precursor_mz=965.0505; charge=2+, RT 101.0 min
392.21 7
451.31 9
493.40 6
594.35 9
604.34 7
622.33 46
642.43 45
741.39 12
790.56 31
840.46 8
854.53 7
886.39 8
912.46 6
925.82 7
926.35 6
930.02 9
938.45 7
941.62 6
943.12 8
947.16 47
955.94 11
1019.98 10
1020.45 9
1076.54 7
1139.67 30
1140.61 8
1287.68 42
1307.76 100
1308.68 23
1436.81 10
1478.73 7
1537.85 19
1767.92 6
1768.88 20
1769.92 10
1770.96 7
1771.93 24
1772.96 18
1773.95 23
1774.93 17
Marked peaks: 642.43 -> y6+; 941.62 -> y9+ +LAD; 1139.67 -> y11+ +PT; 1307.76 -> y13+ +PA; 1436.81 -> y14+ +E; 1537.85 -> y15+ +T; 392.21 -> b1+ +[TMTpro]-S; 493.40 -> b2+ +T; 622.33 -> b3+ +E; 790.56 -> b5+ +PA; 1287.68 -> b10+; 604.34 -> b3-H2O+; 594.35 -> a3+; 955.94 -> parent-H2O++; 1140.61 -> y11+ iso1; 1308.68 -> y13+ iso1
Peptide candidates:
1) [TMTpro]-STEPAPTLADLAGLLR: 0.90
Modifications: a TMTpro tag on the N-terminus; Theoretical neutral mass: 1928.0903 Da; Mass error: -2.0 ppm; Intensity explained: 58%; Bonds covered: 6 of 15; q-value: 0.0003; Protein match: histidine kinase (KY5_1794, A0A291Q5D5); Protein's organism: Streptomyces formicae; Order not shown by the fragments: P4-A5, P6-T7, L8-D10, L11-R16

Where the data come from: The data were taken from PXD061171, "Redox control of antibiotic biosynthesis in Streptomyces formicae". Sampled organism(s): Streptomyces formicae. Recorded for this sample: material: whole-cell biomass; medium: SFM agar; time: 5 days growth. Protease: trypsin. For these measurements the instrument was Orbitrap Eclipse and fragmentation was done by CID. Fragment tolerance: 0.5 m/z.